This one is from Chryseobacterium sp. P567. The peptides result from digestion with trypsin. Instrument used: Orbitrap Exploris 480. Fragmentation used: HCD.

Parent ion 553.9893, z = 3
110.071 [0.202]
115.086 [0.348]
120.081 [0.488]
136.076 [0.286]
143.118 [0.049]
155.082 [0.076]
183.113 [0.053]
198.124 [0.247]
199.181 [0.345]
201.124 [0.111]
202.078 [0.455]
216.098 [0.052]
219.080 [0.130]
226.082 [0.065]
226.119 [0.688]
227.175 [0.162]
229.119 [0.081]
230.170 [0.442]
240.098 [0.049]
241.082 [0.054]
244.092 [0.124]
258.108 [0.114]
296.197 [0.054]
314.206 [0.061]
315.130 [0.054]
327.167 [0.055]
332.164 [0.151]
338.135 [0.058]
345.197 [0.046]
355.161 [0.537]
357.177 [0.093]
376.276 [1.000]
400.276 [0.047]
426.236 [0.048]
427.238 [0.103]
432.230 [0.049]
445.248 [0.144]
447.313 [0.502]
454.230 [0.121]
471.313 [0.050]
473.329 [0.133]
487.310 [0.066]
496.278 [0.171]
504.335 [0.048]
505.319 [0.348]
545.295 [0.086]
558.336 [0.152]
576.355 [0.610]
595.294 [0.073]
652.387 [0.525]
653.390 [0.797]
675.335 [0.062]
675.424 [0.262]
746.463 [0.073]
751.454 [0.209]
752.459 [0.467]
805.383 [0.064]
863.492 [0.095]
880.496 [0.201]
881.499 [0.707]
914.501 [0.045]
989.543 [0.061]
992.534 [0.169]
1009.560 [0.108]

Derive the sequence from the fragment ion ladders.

With m/z 553.9893 and charge 3+, the precursor has a neutral mass of 1658.946 Da.

y fragments, read from the C-terminus, starting with one water and one proton (19.018):
y1 376.276: +357.258 = K(+229.16)
y2 447.313: +71.037 = A
y3 576.355: +129.042 = E
y4 675.424: +99.069 = V
y5 746.463: +71.039 = A
y7 989.543: +243.080 = a mass that would fit D + Q, or E + N
Whole peptide (MH+) minus the last y ion: 670.41 = residues left unassigned

Start at 1.007 (a proton) and follow the b series from the N-terminus:
b2 227.175: +226.168 = possibly L/I + L/I
b3 314.206: +87.031 = S
b4 445.248: +131.042 = M
b5 558.336: +113.088 = L/I
b? 914.501: +356.165 = residues left unassigned

Given the precursor mass, the b ion at 558.336 and the y ion at 989.543 break bonds that are 113.08 apart: L/I

That gives [gap 226.168]SMLL[gap 243.080]AVEAK(+229.16); these steps do not settle the rest. L stands for leucine or isoleucine, which have the same mass.

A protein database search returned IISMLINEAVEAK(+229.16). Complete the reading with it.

II weighs 226.168, for the gap of 226.168.
NE weighs 243.086, for the gap of 243.080.
Whole peptide: calculated 1658.948 Da, measured 1658.946.

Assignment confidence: 99%
Identified fragments: 376.276 [y(1)], 447.313 [y(2)], 576.355 [y(3)], 675.424 [y(4)], 746.463 [y(5)], 989.543 [y(7)], 227.175 [b(2)], 314.206 [b(3)], 445.248 [b(4)], 558.336 [b(5)], 914.501 [b(8)], 296.197 [b(3)-H2O], 427.238 [b(4)-H2O], 199.181 [a(2)], 315.130 [NEA internal], 332.164 [ISM internal], 357.177 [INE internal], 230.170 [intact tag]